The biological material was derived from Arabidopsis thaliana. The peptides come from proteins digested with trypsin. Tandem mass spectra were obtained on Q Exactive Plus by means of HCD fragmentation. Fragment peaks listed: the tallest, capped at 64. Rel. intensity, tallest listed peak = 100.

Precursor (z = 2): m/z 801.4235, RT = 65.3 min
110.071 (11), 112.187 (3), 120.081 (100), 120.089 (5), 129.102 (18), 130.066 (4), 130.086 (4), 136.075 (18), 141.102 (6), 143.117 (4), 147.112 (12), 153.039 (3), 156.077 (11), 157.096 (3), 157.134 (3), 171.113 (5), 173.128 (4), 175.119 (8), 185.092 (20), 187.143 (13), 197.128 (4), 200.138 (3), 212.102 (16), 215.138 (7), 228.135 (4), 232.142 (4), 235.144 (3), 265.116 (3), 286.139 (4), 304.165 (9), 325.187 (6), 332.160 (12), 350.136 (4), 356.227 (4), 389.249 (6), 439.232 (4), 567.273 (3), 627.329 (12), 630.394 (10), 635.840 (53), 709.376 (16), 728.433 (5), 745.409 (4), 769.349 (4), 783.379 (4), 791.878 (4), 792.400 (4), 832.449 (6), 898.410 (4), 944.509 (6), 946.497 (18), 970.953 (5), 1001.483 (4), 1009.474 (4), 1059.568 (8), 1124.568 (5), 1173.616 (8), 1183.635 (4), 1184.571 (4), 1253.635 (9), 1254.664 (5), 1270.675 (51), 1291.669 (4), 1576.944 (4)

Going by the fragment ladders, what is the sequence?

The precursor ion at m/z 801.4235 carries charge 2+, so its neutral mass is 1600.832 Da.

y series, read from the C-terminus, beginning at water plus a proton (19.018):
y1 147.112: +128.094 = K
y 389.249: +242.137 = a gap consistent with E + L/I, or K + N
y 630.394: +241.145 = a gap consistent with L/I + Q
y 745.409: +115.015 = D
y 832.449: +87.040 = S
y 946.497: +114.048 = N
y 1059.568: +113.071 = L/I
y 1173.616: +114.048 = N
y 1270.675: +97.059 = P
Intact peptide (MH+) less the final y ion: 331.16 = residues not identified by this step

b ions in order from the N-terminus, measured from a proton (1.007):
b2 185.092: +184.085 = a gap consistent with P + S
b3 332.160: +147.068 = F

So far the sequence reads <184.085>FPNLNSD<241.145><242.137>K, with masses in place of the unread parts. Any L could be I.

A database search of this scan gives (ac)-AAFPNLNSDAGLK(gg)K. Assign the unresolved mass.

184.085 = (ac)-AA (calculated 184.085)
241.145 = AGL (calculated 241.143)
242.137 = K(gg) (calculated 242.138)
Peptide mass: 1600.821 Da (calculated).

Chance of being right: 90%
Peak labels:
- 120.081: imm(F)
- 129.102: y1-H2O
- 130.086: y1-NH3
- 143.117: int. GL-CO
- 147.112: y1
- 157.096: a2
- 171.113: int. GL
- 185.092: b2
- 200.138: int. NL-CO
- 212.102: int. PN
- 228.135: int. NL
- 304.165: a3
- 325.187: int. PNL
- 332.160: b3
- 356.227: int. LK(gg)
- 389.249: y2
- 439.232: int. PNLN
- 627.329: y11-NH3 2+
- 630.394: y5
- 635.840: y11 2+
- 709.376: y12 2+
- 745.409: y6
- 792.400: precursor-H2O 2+
- 832.449: y7
- 946.497: y8
- 1059.568: y9
- 1173.616: y10
- 1253.635: y11-NH3
- 1270.675: y11